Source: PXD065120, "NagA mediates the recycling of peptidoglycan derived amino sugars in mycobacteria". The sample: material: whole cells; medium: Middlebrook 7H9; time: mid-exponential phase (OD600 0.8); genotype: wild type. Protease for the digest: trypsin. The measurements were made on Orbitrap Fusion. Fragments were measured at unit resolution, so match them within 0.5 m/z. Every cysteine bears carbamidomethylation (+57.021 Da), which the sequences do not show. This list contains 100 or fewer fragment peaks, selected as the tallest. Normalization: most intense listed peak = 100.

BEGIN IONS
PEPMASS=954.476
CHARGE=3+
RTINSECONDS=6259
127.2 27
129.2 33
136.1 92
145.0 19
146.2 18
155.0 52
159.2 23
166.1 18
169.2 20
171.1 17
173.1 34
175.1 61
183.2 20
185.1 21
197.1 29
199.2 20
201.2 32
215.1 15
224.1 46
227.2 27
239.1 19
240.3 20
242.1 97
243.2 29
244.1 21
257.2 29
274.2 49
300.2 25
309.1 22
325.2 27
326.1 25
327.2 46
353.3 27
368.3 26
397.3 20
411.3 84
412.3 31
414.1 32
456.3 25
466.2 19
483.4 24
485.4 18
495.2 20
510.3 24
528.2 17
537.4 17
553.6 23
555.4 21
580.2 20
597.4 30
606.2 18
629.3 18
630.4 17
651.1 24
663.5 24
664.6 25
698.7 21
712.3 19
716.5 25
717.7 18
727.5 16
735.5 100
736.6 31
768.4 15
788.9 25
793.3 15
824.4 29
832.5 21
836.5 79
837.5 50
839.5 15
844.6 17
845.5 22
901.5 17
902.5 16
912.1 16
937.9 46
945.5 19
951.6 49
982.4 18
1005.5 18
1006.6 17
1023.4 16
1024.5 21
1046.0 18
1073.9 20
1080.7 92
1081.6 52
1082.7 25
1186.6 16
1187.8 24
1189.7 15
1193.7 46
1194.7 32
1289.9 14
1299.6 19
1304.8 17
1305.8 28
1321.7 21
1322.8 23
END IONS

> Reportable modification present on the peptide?
Negative.

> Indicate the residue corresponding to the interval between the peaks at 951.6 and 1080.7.
The interval measures 129.1 and matches glutamate (E), residue mass 129.0.

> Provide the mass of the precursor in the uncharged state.
2860.406 Da = 3 × (m/z − 1.00728).

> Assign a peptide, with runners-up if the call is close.
  GPSLEASMSYYLIQQIEDTPNIHVR, 99%

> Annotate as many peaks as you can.
* 175.1 = y1
* 274.2 = y2
* 411.3 = y3
* 735.5 = y6
* 368.3 = y6++
* 836.5 = y7
* 951.6 = y8
* 1080.7 = y9
* 1193.7 = y10
* 597.4 = y10++
* 1321.7 = y11
* 1189.7 = y20++
* 155.0 = b2
* 242.1 = b3
* 555.4 = b6
* 1023.4 = b10
* 1186.6 = b11
* 1299.6 = b12
* 257.2 = y2-NH3
* 224.1 = b3-H2O
* 1005.5 = b10-H2O
* 127.2 = a2
* 456.3 = a5
* 136.1 = imm(Y)
* 412.3 = y3 iso1
* 736.6 = y6 iso1
* 837.5 = y7 iso1
* 1081.6 = y9 iso1
* 1194.7 = y10 iso1

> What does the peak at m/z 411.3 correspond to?
That peak, m/z 411.3, is y3: the last 3 residues (HVR), charge 1+.